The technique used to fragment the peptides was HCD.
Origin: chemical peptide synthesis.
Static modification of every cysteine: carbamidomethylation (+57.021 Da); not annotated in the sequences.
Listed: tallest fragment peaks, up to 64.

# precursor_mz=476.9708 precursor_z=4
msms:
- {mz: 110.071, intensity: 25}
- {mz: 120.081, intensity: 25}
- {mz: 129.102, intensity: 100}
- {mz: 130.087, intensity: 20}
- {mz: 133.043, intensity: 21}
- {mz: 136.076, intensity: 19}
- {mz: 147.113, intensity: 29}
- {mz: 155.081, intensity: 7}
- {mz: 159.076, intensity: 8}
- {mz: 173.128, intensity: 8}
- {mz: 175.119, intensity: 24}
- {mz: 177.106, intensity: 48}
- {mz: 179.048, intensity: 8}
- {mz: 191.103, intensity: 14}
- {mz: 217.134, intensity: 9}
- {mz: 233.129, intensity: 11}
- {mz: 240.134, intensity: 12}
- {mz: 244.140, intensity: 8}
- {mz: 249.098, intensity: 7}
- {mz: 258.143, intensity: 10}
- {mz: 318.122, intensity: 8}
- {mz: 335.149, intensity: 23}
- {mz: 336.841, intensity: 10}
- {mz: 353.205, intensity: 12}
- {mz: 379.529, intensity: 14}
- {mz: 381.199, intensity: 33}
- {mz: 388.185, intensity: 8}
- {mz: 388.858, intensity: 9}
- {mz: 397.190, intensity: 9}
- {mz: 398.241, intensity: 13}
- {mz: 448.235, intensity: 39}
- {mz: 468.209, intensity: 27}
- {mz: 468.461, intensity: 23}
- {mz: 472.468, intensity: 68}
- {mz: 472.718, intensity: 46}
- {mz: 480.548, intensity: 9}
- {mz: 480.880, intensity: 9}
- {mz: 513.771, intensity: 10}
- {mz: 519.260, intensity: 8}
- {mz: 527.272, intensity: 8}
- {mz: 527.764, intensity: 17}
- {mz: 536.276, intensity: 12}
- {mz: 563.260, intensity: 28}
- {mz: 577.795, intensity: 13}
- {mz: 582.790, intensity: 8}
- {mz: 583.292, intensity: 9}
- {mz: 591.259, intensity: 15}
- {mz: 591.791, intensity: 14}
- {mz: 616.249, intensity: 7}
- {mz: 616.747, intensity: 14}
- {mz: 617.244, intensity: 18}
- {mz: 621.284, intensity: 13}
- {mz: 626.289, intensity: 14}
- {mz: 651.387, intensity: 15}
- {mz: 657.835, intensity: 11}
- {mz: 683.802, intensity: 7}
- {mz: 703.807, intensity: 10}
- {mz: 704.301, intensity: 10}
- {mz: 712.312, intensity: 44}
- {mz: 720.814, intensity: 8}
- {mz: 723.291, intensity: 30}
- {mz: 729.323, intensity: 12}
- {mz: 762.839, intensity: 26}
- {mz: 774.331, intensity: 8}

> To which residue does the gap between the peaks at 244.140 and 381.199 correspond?
Subtraction gives 137.059, which matches the residue mass of histidine (H) (137.059).

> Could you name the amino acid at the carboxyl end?
The residue is arginine (R).

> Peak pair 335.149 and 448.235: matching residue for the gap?
A residue mass of 113.084, that of leucine or isoleucine (L/I), matches the observed gap of 113.086.

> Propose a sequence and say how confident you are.
RSHTGDRPFQCDLCR (confident, 99%)

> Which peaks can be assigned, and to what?
H immonium 110.07 | F immonium 120.08 | C(cam) immonium 133.04 | int. TG 159.08 | y1 175.12 | b3++ 191.10 | b2 244.14 | y2-NH3 318.12 | y2 335.15 | a3 353.21 | b3 381.20 | b7-NH3++ 397.19 | y3 448.24 | p-H2O++++ 472.47 | p-NH3++++ 472.72 | b9++ 527.76 | y4 563.26 | b10-H2O++ 582.79 | b10-H2O++ iso1 583.29 | b10++ 591.79 | y9++ 626.29 | y10++ 683.80 | y11-NH3++ 703.81 | y11++ 712.31 | b12-NH3++ 720.81 | y5 723.29 | b12++ 729.32 | y12++ 762.84

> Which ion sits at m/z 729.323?
It is b12++ at m/z 729.323: the first 12 residues (RSHTGDRPFQCD), charge 2+.